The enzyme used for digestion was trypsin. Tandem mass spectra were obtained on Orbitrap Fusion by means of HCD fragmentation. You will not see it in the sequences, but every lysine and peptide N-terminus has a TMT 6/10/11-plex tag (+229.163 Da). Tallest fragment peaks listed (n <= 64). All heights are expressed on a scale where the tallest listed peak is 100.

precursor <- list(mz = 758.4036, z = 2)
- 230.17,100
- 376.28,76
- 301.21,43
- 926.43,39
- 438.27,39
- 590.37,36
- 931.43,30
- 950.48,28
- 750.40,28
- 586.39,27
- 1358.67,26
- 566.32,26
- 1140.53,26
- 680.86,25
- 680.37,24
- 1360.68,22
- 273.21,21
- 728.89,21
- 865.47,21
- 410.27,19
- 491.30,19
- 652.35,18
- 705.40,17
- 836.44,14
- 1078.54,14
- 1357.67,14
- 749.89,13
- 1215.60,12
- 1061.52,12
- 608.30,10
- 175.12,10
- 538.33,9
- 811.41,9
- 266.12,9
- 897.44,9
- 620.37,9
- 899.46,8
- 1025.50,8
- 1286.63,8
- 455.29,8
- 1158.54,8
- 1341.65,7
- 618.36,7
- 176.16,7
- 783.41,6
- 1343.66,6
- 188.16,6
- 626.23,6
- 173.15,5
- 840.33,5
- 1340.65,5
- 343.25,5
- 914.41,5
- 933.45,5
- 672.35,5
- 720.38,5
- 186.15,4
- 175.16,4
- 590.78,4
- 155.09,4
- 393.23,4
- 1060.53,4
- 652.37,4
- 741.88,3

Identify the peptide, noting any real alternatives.
AHQNMDVDK
Probability correct: 99%

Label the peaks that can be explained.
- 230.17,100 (whole tag)
- 376.28,76 (y1)
- 301.21,43 (b1)
- 926.43,39 (b6)
- 438.27,39 (b2)
- 590.37,36 (y3)
- 931.43,30 (n/a)
- 950.48,28 (y6)
- 750.40,28 (n/a)
- 586.39,27 (n/a)
- 1358.67,26 (n/a)
- 566.32,26 (b3)
- 1140.53,26 (b8)
- 680.86,25 (n/a)
- 680.37,24 (b4)
- 1360.68,22 (n/a)
- 273.21,21 (a1)
- 728.89,21 (n/a)
- 865.47,21 (n/a)
- 410.27,19 (a2)
- 491.30,19 (y2)
- 652.35,18 (n/a)
- 705.40,17 (y4)
- 836.44,14 (y5)
- 1078.54,14 (y7)
- 1357.67,14 (n/a)
- 749.89,13 (p-NH3^2)
- 1215.60,12 (y8)
- 1061.52,12 (y7-NH3)
- 608.30,10 (y8^2)
- 175.12,10 (n/a)
- 538.33,9 (a3)
- 811.41,9 (b5)
- 266.12,9 (internal HQ)
- 897.44,9 (n/a)
- 620.37,9 (n/a)
- 899.46,8 (n/a)
- 1025.50,8 (b7)
- 1286.63,8 (n/a)
- 455.29,8 (n/a)
- 1158.54,8 (n/a)
- 1341.65,7 (n/a)
- 618.36,7 (n/a)
- 176.16,7 (n/a)
- 783.41,6 (a5)
- 1343.66,6 (n/a)
- 188.16,6 (n/a)
- 626.23,6 (n/a)
- 173.15,5 (n/a)
- 840.33,5 (n/a)
- 1340.65,5 (n/a)
- 343.25,5 (n/a)
- 914.41,5 (n/a)
- 933.45,5 (y6-NH3)
- 672.35,5 (n/a)
- 720.38,5 (n/a)
- 186.15,4 (n/a)
- 175.16,4 (n/a)
- 590.78,4 (n/a)
- 155.09,4 (n/a)
- 393.23,4 (n/a)
- 1060.53,4 (y7-H2O)
- 652.37,4 (a4)
- 741.88,3 (n/a)

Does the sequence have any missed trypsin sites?
None were missed.

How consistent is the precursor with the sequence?
The error is +0.6 ppm, given a calculated m/z of 758.4031.

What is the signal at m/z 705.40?
m/z: 705.40 | Ion: y4 | Description: the last 4 residues (DVDK), charge 1+